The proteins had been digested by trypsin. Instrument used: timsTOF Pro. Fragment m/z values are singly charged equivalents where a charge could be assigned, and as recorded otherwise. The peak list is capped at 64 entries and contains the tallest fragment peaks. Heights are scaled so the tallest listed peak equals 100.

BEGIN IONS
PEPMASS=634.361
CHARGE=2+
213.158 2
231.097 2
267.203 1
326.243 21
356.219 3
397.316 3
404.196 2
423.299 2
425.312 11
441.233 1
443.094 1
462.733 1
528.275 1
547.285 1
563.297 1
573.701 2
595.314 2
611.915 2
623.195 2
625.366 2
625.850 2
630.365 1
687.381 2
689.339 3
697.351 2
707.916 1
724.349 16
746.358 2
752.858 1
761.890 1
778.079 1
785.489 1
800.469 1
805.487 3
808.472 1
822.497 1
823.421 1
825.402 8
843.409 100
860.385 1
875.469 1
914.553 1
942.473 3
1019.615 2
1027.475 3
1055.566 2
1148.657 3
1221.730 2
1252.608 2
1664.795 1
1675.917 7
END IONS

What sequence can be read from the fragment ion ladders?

With m/z 634.361 and charge 2+, the precursor has a neutral mass of 1266.707 Da.

Take water plus a proton (19.018) as the start and read the y series from the C-terminus:
y(n) 689.339: +670.321 = a gap, not read here
y(n) 746.358: +57.019 = G
y(n) 843.409: +97.051 = P
y(n) 942.473: +99.064 = V
y(n) 1055.566: +113.093 = L/I
What is left from the last y ion to MH+: 212.15 = possibly L/I + V

b ladder (N-terminus first), start = proton (1.007):
b2 213.158: +212.151 = possibly L/I + V
b3 326.243: +113.085 = L/I
b4 425.312: +99.069 = V
b(n) 805.487: +380.175 = a gap, not read here
b(n) 1019.615: +214.128 = possibly L/I + T
b(n) 1148.657: +129.042 = E
Delta mass, final b ion to full peptide (MH+ minus water): 101.05 = T

Across the two ladders, b 805.487 to the complement of y 689.339: 226.10 = possibly E + P

Putting the steps together: <gap 212.151>LVPG<gap 226.10><gap 214.128>ET. This is not a full sequence. L is written for L/I.

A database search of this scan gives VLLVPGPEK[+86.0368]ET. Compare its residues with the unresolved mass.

VL weighs 212.152, for the gap of 212.151.
PE weighs 226.095, for the gap of 226.10.
K[+86.0368] weighs 214.132, for the gap of 214.128.
Its calculated mass is 1266.707 Da, and the precursor gives 1266.707.

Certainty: 0.90
Labelled peaks:
y(7) 843.409
b(3) 326.243
internal PGPEK[+86.0368]E 724.349
b(4) 425.312
y(7)-18 825.402
a(4) 397.316
y(8) 942.473
b(8) 805.487
b(10) 1148.657
y(5) 689.339
parent-18^2 625.366
internal LLVP 423.299
y(9) 1055.566
y(6) 746.358
parent-17^2 625.850
b(2) 213.158
b(9) 1019.615
y(2)-18 231.097
y(8)-18^2 462.733
y(9)^2 528.275
internal PEK[+86.0368] 441.233